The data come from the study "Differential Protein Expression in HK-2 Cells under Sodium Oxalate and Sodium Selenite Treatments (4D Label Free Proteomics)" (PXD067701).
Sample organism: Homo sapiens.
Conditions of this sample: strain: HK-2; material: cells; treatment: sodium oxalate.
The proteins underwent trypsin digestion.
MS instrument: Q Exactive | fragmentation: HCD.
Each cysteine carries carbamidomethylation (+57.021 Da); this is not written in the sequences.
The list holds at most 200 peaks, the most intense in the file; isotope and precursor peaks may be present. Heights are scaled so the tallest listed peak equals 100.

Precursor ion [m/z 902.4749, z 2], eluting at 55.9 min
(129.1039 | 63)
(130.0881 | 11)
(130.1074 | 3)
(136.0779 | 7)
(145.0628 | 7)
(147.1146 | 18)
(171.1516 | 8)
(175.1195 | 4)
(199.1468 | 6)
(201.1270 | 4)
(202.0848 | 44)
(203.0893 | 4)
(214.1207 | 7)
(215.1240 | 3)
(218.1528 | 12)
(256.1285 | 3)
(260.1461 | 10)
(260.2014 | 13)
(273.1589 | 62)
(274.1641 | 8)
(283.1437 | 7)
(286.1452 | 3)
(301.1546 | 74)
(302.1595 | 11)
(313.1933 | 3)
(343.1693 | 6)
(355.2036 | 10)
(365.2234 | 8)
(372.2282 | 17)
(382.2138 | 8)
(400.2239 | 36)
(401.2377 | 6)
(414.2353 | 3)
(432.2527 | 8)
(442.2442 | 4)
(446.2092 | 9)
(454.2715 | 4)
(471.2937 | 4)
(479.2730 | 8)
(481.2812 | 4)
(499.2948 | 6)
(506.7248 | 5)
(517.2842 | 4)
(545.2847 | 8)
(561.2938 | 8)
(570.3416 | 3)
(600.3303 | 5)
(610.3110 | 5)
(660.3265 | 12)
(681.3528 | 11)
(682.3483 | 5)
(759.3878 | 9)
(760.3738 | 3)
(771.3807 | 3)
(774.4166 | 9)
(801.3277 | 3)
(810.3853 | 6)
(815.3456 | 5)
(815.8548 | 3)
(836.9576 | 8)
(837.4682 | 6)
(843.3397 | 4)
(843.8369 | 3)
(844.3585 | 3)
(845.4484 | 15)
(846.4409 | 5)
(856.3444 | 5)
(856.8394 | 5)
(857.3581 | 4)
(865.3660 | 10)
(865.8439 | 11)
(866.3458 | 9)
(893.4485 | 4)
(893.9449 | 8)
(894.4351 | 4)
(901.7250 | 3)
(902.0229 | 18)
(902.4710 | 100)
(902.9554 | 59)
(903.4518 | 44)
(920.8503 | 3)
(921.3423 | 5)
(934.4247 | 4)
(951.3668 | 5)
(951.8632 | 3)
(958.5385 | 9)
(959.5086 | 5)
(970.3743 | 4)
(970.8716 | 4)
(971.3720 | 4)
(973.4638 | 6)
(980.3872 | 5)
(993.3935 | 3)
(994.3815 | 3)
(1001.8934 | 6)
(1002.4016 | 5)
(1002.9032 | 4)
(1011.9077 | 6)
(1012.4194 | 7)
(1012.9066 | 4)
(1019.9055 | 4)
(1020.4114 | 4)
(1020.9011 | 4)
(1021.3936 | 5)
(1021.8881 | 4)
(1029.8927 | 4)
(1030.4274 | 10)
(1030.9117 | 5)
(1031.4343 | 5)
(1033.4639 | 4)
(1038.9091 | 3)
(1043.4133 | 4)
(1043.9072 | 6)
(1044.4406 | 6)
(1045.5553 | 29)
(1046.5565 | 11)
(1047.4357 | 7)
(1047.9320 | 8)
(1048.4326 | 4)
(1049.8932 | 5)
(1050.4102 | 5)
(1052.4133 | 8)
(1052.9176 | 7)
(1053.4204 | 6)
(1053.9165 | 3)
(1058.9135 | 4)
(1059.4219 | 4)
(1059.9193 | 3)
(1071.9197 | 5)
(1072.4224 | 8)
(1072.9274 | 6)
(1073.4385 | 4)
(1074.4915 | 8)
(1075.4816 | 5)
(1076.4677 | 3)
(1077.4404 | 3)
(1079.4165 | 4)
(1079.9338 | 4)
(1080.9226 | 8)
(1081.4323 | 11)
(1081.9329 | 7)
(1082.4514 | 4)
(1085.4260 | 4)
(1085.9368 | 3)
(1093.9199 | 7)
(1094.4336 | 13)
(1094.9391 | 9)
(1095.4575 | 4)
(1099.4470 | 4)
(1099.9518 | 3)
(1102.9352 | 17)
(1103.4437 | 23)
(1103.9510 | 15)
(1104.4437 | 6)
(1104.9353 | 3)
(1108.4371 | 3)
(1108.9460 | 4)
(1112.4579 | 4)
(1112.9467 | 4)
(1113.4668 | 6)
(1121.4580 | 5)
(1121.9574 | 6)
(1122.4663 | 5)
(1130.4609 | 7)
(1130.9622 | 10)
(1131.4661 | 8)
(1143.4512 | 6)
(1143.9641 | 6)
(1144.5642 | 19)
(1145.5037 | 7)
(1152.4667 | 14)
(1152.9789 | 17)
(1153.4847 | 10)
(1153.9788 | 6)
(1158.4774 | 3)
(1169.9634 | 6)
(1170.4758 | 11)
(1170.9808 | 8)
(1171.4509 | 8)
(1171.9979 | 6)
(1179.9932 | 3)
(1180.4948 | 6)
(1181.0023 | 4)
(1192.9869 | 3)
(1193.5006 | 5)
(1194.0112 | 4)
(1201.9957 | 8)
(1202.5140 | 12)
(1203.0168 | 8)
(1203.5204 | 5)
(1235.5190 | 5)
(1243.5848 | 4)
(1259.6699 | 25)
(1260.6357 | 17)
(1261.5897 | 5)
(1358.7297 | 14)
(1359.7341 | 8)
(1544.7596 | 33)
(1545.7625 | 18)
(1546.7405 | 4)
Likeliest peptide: MKGEVDVSLANVEGDLK (0.99)
Precursor mass error: +14.9 ppm; Matched intensity: 27%; Bond coverage: 13 of 16; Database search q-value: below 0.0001; Neutral mass: 1802.935 Da; Order not fixed by the main ion series: G3-E4, D6-V7, G14-D15
Peaks accounted for:
| m/z | ion |
|---|---|
| 902.4710 | parent 2+ |
| 129.1039 | y1-H2O |
| 1544.7596 | y15 |
| 1045.5553 | y10 |
| 1259.6699 | y12 |
| 1144.5642 | b11 |
| 147.1146 | y1 |
| 1545.7625 | y15 iso1 |
| 845.4484 | y8 |
| 1358.7297 | y13 |
| 260.2014 | y2 |
| 130.0881 | y1-NH3 |
| 1046.5565 | y10 iso1 |
| 260.1461 | b2 |
| 759.3878 | b7 |
| 774.4166 | y7 |
| 446.2092 | b4 |
| 958.5385 | y9 |
| 432.2527 | y4 |
| 545.2847 | b5 |
| 561.2938 | y5 |
| 893.9449 | parent-NH3 2+ |
| 1359.7341 | y13 iso1 |
| 836.9576 | y16 2+ |
| 959.5086 | b9 |
| 893.4485 | parent-H2O 2+ |
| 517.2842 | a5 |
| 414.2353 | y4-H2O |
| 286.1452 | int. GEV |
| 130.1074 | y1-H2O iso1 |